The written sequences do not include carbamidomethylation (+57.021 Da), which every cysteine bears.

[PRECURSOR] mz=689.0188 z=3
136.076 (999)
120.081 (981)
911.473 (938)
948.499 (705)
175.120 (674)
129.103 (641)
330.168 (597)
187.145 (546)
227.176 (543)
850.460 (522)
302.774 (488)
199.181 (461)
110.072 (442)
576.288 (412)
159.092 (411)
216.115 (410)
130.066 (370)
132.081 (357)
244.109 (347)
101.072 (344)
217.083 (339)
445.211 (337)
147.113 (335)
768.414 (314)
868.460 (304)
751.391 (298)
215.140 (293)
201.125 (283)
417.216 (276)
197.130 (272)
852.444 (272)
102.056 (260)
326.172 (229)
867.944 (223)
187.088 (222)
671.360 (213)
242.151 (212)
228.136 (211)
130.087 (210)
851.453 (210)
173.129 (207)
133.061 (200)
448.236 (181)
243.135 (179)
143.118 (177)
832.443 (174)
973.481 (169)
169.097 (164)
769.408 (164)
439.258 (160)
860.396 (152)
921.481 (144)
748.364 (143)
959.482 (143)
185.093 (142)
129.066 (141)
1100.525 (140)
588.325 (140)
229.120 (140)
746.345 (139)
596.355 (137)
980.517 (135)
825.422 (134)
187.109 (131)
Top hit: GWSAQGLRDELYIQLCR
Assignment confidence: 0.99
Lower-ranked matches: none found
Modified residues: only the fixed ones
Calculated mass: 2064.0211 Da
Precursor error: +6.5 ppm
Explained intensity: 34%
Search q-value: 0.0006
Precursor neutral mass: 2064.035 Da
Order not fixed by the main ion series: G1-W2, G6-E10, Y12-I13, L15-C16
Fragment annotation:
136.076 (999) = imm Y
120.081 (981) = unknown
911.473 (938) = y15²⁺
948.499 (705) = y7-NH3
175.120 (674) = y1
129.103 (641) = unknown
330.168 (597) = unknown
187.145 (546) = unknown
227.176 (543) = unknown
850.460 (522) = unknown
302.774 (488) = unknown
199.181 (461) = unknown
110.072 (442) = unknown
576.288 (412) = y4
159.092 (411) = imm W
216.115 (410) = a2
130.066 (370) = unknown
132.081 (357) = unknown
244.109 (347) = b2
101.072 (344) = imm Q
217.083 (339) = unknown
445.211 (337) = unknown
147.113 (335) = unknown
768.414 (314) = y12²⁺
868.460 (304) = unknown
751.391 (298) = unknown
215.140 (293) = unknown
201.125 (283) = unknown
417.216 (276) = unknown
197.130 (272) = unknown
852.444 (272) = y6
102.056 (260) = imm E
326.172 (229) = unknown
867.944 (223) = y14²⁺
187.088 (222) = unknown
671.360 (213) = unknown
242.151 (212) = unknown
228.136 (211) = unknown
130.087 (210) = unknown
851.453 (210) = unknown
173.129 (207) = unknown
133.061 (200) = unknown
448.236 (181) = y3
243.135 (179) = unknown
143.118 (177) = unknown
832.443 (174) = y13²⁺
973.481 (169) = unknown
169.097 (164) = unknown
769.408 (164) = unknown
439.258 (160) = unknown
860.396 (152) = unknown
921.481 (144) = unknown
748.364 (143) = unknown
959.482 (143) = unknown
185.093 (142) = unknown
129.066 (141) = unknown
1100.525 (140) = b10
588.325 (140) = unknown
229.120 (140) = unknown
746.345 (139) = unknown
596.355 (137) = unknown
980.517 (135) = unknown
825.422 (134) = unknown
187.109 (131) = unknown

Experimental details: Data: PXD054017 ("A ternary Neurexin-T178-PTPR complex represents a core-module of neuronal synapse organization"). Species in the dataset: Mus musculus and Rattus norvegicus. Digestion of the proteins employed trypsin. Fragmentation: HCD.